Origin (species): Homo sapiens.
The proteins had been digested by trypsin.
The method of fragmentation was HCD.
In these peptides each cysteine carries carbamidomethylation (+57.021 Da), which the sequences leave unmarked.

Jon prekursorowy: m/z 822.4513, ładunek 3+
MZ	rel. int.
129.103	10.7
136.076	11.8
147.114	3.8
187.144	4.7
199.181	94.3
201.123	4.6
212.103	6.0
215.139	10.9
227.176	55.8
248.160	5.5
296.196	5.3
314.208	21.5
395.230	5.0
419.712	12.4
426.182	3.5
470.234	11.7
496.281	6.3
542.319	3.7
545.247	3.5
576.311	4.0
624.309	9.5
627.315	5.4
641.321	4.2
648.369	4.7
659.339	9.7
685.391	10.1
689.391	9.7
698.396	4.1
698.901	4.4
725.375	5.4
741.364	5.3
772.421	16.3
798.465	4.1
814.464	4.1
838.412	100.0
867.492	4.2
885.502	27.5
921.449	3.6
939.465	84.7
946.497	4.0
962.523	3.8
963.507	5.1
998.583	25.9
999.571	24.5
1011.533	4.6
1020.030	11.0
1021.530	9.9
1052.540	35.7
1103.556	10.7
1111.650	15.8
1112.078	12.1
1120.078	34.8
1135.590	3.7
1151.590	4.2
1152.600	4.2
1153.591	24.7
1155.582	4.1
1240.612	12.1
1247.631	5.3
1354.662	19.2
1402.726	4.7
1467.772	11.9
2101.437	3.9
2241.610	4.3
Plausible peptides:
1. IISLDGSKAIINSTITPNMTFTK | very high
Modified residues: none
Formula: C109H185N27O35S
Monoisotopic mass: 2464.3247 Da
Bonds covered: 19 of 22
From protein: Homer protein homolog 1 (HOMER1, Q86YM7)
Observed mass: 2464.332 Da
Residues the ladder does not order: G6-K8
Ions assigned: y1-H2O (129.103); y1 (147.114); int. TI-CO (187.144); a2 (199.181); int. IS (201.123); int. PN (212.103); int. TI (215.139); b2 (227.176); y2 (248.160); b3-H2O (296.196); b3 (314.208); y3 (395.230); y7^2 (419.712); y8^2 (470.234); y4 (496.281); b5 (542.319); y5 (627.315); b13-NH3^2 (648.369); b14-H2O^2 (698.396); b14-NH3^2 (698.901); y13-H2O^2 (725.375); y6 (741.364); b8 (814.464); y7 (838.412); b9-H2O (867.492); b9 (885.502); y8-H2O (921.449); y8 (939.465); y18^2 (962.523); b10 (998.583); y19-NH3^2 (1011.533); y19^2 (1020.030); y9 (1052.540); y21^2 (1120.078); y10-H2O (1135.590); b22-NH3^2 (1151.590); y10 (1153.591); y11 (1240.612); y12 (1354.662); y13 (1467.772)